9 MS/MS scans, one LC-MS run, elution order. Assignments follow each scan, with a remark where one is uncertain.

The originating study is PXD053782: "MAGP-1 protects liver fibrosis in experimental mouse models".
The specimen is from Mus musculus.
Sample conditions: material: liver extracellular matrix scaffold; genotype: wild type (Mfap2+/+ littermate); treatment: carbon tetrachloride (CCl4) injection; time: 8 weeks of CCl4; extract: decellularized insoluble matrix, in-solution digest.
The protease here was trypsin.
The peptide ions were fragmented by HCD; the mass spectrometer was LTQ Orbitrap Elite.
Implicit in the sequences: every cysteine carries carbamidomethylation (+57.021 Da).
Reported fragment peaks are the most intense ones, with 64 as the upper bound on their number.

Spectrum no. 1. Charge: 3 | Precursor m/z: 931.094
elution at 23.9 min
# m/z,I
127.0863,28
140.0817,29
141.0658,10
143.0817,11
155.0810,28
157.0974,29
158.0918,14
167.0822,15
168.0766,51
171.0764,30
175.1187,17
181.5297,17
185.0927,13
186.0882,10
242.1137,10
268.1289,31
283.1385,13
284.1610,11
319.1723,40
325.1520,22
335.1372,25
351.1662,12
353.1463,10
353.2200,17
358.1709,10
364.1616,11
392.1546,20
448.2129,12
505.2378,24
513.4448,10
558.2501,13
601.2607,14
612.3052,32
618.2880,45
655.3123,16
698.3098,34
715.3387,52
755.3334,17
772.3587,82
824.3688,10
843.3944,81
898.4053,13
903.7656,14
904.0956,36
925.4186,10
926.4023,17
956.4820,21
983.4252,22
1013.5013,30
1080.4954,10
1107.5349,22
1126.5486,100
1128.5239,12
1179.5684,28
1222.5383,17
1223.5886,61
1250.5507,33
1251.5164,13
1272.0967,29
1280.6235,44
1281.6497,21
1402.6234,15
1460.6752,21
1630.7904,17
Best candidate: QGPSGSSGERGPP[Oxidation]GP[Oxidation]MGPP[Oxidation]GLAGPP[Oxidation]GESGR
ID confidence: 30%
Other candidates: QGPSGSSGERGPP[Oxidation]GPM[Oxidation]GPP[Oxidation]GLAGPP[Oxidation]GESGR 20%; QGPSGSSGERGP[Oxidation]P[Oxidation]GPMGPP[Oxidation]GLAGPP[Oxidation]GESGR 15%
Positional isomers that this scan does not fully resolve.
Peak assignments, assuming the first: internal GP-28 (127.0863); internal P[Oxidation]G-28 (143.0817); internal GP (155.0810); internal PS-28 (157.0974); a2 (158.0918); internal PS-18 (167.0822); b2-18 (168.0766); internal P[Oxidation]G (171.0764); y1 (175.1187); internal PS (185.0927); b2 (186.0882); internal GPS (242.1137); internal GPP[Oxidation] (268.1289); b3 (283.1385); internal P[Oxidation]GL (284.1610); y3 (319.1723); internal GPP[Oxidation]G (325.1520); b4-17 (353.1463); y7^2 (358.1709); y4 (448.2129); y5 (505.2378); b7 (601.2607); y13^2 (612.3052); y6 (618.2880); y7-17 (698.3098); y7 (715.3387); y8-17 (755.3334); y8 (772.3587); b18-18^2 (824.3688); y9 (843.3944); precursor-17^3 (925.4186); b10-17 (926.4023); y10 (956.4820); b11-17 (983.4252); y11 (1013.5013); y12 (1126.5486); y13 (1223.5886); b14-17 (1250.5507); y14 (1280.6235)

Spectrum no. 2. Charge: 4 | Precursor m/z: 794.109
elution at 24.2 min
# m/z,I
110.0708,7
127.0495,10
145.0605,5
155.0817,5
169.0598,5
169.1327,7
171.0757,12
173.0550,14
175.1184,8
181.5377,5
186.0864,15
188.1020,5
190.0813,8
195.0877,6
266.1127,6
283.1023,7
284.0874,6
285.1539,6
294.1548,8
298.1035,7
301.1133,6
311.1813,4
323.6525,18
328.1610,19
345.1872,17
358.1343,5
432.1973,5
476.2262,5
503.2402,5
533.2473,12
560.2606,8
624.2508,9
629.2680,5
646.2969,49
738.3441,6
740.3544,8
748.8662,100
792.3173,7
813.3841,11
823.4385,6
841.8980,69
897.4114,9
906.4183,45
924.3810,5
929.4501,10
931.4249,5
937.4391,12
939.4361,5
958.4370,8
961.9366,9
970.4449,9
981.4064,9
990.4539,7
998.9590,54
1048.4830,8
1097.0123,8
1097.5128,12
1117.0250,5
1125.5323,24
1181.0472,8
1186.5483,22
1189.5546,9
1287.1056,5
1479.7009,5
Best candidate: GDQGPM[Oxidation]GHQGPVGQEGEPGRP[Oxidation]GSP[Oxidation]GLP[Oxidation]GMP[Oxidation]GR
ID confidence: 40%
Other candidates: GDQGP[Oxidation]MGHQGPVGQEGEPGRP[Oxidation]GSP[Oxidation]GLP[Oxidation]GMP[Oxidation]GR 30%
Positional isomers that this scan does not fully resolve.
Peak assignments, assuming the first: imm. H (110.0708); a2 (145.0605); internal GP (155.0817); internal P[Oxidation]G (171.0757); b2 (173.0550); y1 (175.1184); internal QG (186.0864); internal GH (195.0877); b3-18 (283.1023); b3-17 (284.0874); internal VGQ (285.1539); b3 (301.1133); internal PGR (311.1813); y6^2 (323.6525); y3-17 (328.1610); y3 (345.1872); b4 (358.1343); y4 (476.2262); y5 (533.2473); internal PM[Oxidation]GHQG (624.2508); y6-17 (629.2680); y6 (646.2969); y15-17^2 (740.3544); y15^2 (748.8662); y16^2 (813.3841); y17^2 (841.8980); y18-18^2 (897.4114); y18^2 (906.4183); y9 (929.4501); y28^3 (939.4361); y29^3 (958.4370); y19-17^2 (961.9366); y19^2 (970.4449); y20-17^2 (990.4539); y20^2 (998.9590); y21^2 (1048.4830); y22^2 (1097.0123); y22^2 13C (1097.5128); y23-17^2 (1117.0250); y23^2 (1125.5323); y24-17^2 (1181.0472); y12 (1186.5483); y24^2 (1189.5546); y15-17 (1479.7009)

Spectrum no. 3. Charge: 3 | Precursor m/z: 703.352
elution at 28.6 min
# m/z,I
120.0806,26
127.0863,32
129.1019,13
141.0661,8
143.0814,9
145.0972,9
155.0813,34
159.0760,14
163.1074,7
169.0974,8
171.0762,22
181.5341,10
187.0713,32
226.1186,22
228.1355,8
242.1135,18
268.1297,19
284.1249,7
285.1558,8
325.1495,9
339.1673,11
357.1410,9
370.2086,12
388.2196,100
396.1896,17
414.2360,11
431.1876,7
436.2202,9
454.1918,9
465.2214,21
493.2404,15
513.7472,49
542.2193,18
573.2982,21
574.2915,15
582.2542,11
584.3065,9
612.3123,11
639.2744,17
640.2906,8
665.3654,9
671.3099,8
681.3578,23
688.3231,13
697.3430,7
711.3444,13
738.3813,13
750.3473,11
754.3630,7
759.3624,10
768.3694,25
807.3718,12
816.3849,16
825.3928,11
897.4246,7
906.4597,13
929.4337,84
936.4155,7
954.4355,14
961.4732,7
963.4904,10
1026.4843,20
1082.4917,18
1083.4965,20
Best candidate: AGPP[Oxidation]GPP[Oxidation]GLQGPSGPAGPP[Oxidation]GPP[Oxidation]GK
ID confidence: 30%
Peak assignments: y1-18 (129.1019); b3 (226.1186); b4 (339.1673); b5 (396.1896); y4 (414.2360); b6 (493.2404); y13^2 (574.2915); y6 (584.3065); y7 (681.3578); precursor-18^3 (697.3430); y8 (738.3813); y10 (906.4597); b11 (961.4732); y11 (963.4904)

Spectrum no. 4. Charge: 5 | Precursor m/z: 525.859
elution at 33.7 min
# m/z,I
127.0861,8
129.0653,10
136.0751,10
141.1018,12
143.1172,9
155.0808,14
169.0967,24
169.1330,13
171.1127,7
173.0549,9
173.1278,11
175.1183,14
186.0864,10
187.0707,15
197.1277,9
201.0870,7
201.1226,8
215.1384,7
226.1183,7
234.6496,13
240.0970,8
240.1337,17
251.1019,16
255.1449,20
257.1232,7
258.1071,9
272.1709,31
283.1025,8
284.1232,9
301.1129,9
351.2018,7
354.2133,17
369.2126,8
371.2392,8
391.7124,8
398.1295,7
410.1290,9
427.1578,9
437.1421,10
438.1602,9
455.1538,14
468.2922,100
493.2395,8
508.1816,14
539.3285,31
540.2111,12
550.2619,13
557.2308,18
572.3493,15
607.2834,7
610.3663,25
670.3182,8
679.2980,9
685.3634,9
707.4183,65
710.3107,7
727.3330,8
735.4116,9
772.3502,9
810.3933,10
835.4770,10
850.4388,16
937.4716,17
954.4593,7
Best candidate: DGQQGAIGPP[Oxidation]GPQGEQGAEGAPAAPVPR
ID confidence: 35%
Peak assignments: internal GP-28 (127.0861); internal GA (129.0653); internal AP-28 (141.1018); internal IG-28 (143.1172); internal GP (155.0808); internal AP (169.0967); internal PV-28 (169.1330); internal IG (171.1127); b2 (173.0549); y1 (175.1183); internal GQ (186.0864); internal GE (187.0707); internal PV (197.1277); internal AE (201.0870); internal PQ (226.1183); y4^2 (234.6496); internal EQ-18 (240.0970); internal APA (240.1337); y2-17 (255.1449); internal QQ (257.1232); internal EQ (258.1071); y2 (272.1709); b3-18 (283.1025); b3 (301.1129); y7^2 (354.2133); y3 (371.2392); y4 (468.2922); internal PP[Oxidation]GPQ (493.2395); y5 (539.3285); internal PP[Oxidation]GPQG (550.2619); b6 (557.2308); y6 (610.3663); b7 (670.3182); y7 (707.4183); b8-17 (710.3107); b8 (727.3330); y9 (835.4770)

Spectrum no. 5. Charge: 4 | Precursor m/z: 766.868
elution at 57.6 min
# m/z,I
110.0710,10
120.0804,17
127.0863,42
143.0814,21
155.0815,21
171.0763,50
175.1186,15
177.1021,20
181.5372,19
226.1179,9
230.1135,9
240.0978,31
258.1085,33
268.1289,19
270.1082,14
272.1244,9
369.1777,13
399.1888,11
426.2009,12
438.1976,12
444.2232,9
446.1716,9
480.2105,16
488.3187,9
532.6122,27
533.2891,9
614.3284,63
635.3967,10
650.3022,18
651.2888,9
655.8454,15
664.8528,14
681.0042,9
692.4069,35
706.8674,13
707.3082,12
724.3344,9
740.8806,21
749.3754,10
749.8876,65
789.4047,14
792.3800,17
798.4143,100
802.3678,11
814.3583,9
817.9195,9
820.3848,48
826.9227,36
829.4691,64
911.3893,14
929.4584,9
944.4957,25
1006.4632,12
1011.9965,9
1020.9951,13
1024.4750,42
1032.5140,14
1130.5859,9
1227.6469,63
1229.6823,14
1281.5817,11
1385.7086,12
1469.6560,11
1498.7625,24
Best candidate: GFP[Oxidation]GPP[Oxidation]GPDGLP[Oxidation]GSMGPP[Oxidation]GTPSVDHGFLVTR
ID confidence: 60%
Peak assignments: imm. H (110.0710); imm. F (120.0804); internal GP-28 (127.0863); internal P[Oxidation]G-28 (143.0814); internal GP (155.0815); internal P[Oxidation]G (171.0763); y1 (175.1186); a2 (177.1021); internal P[Oxidation]GS-18 (240.0978); internal P[Oxidation]GS (258.1085); internal P[Oxidation]GP (268.1289); internal GPD (270.1082); internal P[Oxidation]GT (272.1244); internal PP[Oxidation]GT (369.1777); internal DGLP[Oxidation] (399.1888); internal P[Oxidation]GPP[Oxidation]G (438.1976); internal P[Oxidation]GSMG (446.1716); internal PP[Oxidation]GPD (480.2105); y4 (488.3187); y15^3 (532.6122); y11^2 (614.3284); y5 (635.3967); y12-18^2 (655.8454); y12^2 (664.8528); y20^3 (681.0042); y6 (692.4069); y14-18^2 (740.8806); y14^2 (749.8876); y15-18^2 (789.4047); y15^2 (798.4143); y16-18^2 (817.9195); y16^2 (826.9227); y7 (829.4691); b10 (911.3893); y8 (944.4957); b11-18 (1006.4632); y20-18^2 (1011.9965); y20^2 (1020.9951); b11 (1024.4750); y10 (1130.5859); y11 (1227.6469); b14 (1281.5817); y13 (1385.7086); b16 (1469.6560); y14 (1498.7625)

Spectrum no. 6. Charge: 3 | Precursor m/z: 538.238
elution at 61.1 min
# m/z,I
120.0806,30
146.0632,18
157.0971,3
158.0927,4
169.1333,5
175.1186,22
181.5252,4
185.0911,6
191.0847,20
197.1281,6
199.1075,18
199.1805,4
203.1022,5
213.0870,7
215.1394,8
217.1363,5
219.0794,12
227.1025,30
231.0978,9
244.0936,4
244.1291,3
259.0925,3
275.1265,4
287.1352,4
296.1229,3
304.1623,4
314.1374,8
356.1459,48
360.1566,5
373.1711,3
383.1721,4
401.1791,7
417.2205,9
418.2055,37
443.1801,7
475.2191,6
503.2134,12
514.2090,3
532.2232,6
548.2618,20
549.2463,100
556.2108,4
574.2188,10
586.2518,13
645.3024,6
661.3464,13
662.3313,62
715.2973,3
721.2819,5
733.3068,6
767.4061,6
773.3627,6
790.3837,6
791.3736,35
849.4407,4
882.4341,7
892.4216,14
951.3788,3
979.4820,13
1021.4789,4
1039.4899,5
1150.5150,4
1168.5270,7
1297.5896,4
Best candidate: MSPEEFTEIMNQ[Deamidated]R
ID confidence: 99%
Modifications: deamidation on Q12
Matched intensity: 77%
Order taken from the database: M1-S2, P3-E4
Peak assignments: imm. F (120.0806); internal SP-28 (157.0971); y1-17 (158.0927); y1 (175.1186); internal SP (185.0911); a2 (191.0847); internal PE-28 (199.1075); internal TE-28 (203.1022); internal TE-18 (213.0870); b2 (219.0794); internal PE (227.1025); internal TE (231.0978); internal NQ[Deamidated] (244.0936); internal EE (259.0925); y4^2 (275.1265); y2-17 (287.1352); internal SPE-18 (296.1229); y2 (304.1623); internal SPE (314.1374); internal PEE (356.1459); y3-17 (401.1791); y3 (418.2055); internal SPEE (443.1801); internal PEEF (503.2134); y4-17 (532.2232); y4 (549.2463); b5-18 (556.2108); b5 (574.2188); y5-17 (645.3024); y5 (662.3313); b6 (721.2819); internal PEEFTE (733.3068); y6-18 (773.3627); y6 (791.3736); y7 (892.4216); b8 (951.3788); y8-18 (1021.4789); y8 (1039.4899); y9-18 (1150.5150); y9 (1168.5270)

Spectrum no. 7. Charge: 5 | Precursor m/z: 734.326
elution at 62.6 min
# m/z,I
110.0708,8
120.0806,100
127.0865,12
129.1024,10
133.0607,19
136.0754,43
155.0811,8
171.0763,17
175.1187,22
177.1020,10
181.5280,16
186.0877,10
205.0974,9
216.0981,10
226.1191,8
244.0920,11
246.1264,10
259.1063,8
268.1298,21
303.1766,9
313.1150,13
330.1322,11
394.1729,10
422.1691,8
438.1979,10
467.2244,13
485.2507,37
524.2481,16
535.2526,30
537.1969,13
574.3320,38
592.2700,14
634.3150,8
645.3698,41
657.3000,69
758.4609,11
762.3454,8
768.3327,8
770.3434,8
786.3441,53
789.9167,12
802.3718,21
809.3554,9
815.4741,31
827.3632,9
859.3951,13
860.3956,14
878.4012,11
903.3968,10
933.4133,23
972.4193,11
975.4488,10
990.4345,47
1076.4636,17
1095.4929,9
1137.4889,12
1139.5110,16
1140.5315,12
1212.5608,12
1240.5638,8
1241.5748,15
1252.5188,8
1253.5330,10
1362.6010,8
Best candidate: no confident match

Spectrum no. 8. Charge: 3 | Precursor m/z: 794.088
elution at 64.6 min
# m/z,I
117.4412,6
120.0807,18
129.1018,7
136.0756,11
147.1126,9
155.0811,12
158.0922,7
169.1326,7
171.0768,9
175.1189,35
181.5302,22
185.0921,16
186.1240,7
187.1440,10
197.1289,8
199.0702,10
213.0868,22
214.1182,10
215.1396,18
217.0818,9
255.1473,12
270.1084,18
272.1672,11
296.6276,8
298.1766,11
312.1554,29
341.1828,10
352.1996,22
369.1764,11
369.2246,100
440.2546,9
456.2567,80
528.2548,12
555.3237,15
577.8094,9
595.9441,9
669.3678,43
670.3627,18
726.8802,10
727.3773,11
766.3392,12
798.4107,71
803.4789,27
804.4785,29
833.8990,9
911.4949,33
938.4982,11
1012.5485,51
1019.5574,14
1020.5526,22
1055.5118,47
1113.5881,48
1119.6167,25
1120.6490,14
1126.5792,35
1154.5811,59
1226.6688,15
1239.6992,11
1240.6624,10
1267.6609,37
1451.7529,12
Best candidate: DTLTS[Formyl]RPAQGVITTLENVSPPR
ID confidence: 70%
Other candidates: DTLT[Formyl]SRPAQGVITTLENVSPPR 15%
Positional isomers that this scan does not fully resolve.
Peak assignments, assuming the first: y1-17 (158.0922); y1 (175.1189); internal SP (185.0921); internal NV-28 (186.1240); internal TL-28 (187.1440); internal TL-18 (197.1289); b2-18 (199.0702); internal NV (214.1182); internal TL (215.1396); b2 (217.0818); y2-17 (255.1473); b3-18 (312.1554); y3-17 (352.1996); y3 (369.2246); y4 (456.2567); b10^2 (528.2548); y5 (555.3237); y6 (669.3678); y7 (798.4107); y8 (911.4949); y9 (1012.5485); b10 (1055.5118); y10 (1113.5881); a11 (1126.5792); b11 (1154.5811); y11 (1226.6688); b12 (1267.6609); b14-18 (1451.7529)

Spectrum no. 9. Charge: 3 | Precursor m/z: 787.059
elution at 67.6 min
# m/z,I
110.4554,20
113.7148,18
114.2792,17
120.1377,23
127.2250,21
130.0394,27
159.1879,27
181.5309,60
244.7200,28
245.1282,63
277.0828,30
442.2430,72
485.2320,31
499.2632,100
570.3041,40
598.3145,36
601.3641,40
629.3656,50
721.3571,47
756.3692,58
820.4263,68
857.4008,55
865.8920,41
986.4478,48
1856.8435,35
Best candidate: TGLPFLP[Oxidation]GSSGVIMETGEAGPP[Oxidation]GR
ID confidence: 30%
Other candidates: TGLPFLPGSSGVIM[Oxidation]ETGEAGPP[Oxidation]GR 5%
Positional isomers that this scan does not fully resolve.
Peak assignments, assuming the first: internal PF (245.1282); y4 (442.2430); y5 (499.2632); y6 (570.3041); b6 (629.3656); y8 (756.3692); y9 (857.4008); y18^2 (865.8920); y10 (986.4478)